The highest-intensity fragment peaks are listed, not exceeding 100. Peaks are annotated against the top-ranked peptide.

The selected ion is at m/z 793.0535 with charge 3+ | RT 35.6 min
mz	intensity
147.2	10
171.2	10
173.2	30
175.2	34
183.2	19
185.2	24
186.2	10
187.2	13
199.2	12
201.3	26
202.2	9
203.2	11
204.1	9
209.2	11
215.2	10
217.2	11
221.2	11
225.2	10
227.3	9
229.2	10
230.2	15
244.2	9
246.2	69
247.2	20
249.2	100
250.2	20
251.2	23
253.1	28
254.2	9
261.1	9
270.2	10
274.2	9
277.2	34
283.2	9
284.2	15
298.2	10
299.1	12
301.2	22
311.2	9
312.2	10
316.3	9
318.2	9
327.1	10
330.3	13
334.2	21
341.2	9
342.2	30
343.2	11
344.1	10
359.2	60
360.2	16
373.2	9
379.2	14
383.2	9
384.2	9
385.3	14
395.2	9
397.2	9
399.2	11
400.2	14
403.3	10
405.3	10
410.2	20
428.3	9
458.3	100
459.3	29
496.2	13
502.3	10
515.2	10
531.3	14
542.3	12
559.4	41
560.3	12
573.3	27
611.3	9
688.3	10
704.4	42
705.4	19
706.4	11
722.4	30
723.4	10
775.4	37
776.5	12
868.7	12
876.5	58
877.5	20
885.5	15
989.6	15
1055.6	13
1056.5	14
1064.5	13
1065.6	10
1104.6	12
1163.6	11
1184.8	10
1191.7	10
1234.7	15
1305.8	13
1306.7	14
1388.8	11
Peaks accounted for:
mz,ion
175.2,y1
359.2,y3
458.3,y4
573.3,y5
704.4,y6
775.4,y7
876.5,y8
989.6,y9
1104.6,y10
251.2,b2
379.2,b3
722.4,b6
244.2,y2-H2O
341.2,y3-H2O
342.2,y3-NH3
1056.5,b9-NH3
360.2,y3 13C
459.3,y4 13C
723.4,b6 13C
776.5,y7 13C
877.5,y8 13C
Proposed peptides:
  LHQNTQYTSLSDITAMDVPSR: very high, 99%
Mods: none
Formula: C100H161N29O36S
Theoretical neutral mass: 2376.1380 Da
Precursor error: +0.3 ppm
Explained intensity: 34%
Bonds covered: 12 of 20
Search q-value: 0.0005
Protein: NADH dehydrogenase [ubiquinone] iron-sulfur protein 3, mitochondrial (411411, A0A7M7R5H1)
Position in protein: 100-120
Taxon: Apis mellifera

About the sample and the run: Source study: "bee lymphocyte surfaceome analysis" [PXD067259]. The material is from Apis mellifera. Sample details: material: hemocytes; extract: cell-surface tryptic shaving peptides. The protease here was trypsin. How were the spectra acquired? On Orbitrap Exploris 240, using HCD. Expect fragment mass errors of up to 0.5 m/z.